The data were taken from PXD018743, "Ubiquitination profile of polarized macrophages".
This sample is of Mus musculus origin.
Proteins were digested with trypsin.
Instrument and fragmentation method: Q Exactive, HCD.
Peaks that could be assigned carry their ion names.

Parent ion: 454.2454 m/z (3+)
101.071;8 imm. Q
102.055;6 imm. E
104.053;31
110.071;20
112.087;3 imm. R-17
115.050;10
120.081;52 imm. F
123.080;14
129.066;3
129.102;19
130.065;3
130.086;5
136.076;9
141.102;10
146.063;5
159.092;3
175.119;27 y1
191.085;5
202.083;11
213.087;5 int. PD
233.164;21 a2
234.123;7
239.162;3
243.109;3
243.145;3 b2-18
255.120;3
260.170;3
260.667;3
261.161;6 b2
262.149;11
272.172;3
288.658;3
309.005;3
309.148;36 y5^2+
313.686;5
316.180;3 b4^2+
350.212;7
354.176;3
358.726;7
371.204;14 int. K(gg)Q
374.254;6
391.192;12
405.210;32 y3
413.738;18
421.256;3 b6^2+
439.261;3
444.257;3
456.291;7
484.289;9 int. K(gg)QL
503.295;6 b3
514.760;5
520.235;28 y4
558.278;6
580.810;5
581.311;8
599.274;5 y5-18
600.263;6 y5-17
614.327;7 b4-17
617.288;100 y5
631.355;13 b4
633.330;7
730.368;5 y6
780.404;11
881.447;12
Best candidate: LFK(gg)QLPDTER
Conf.: 0.99
Formula: C60H97N17O19 | Error: -0.2 ppm | Explained intensity: 56% | Backbone bonds with an ion: 7 of 9 | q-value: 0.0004 | Protein: Protein Aster-B (Gramd1b, Q80TI0) | Taxon: Mus musculus | Neutral mass: 1359.714 Da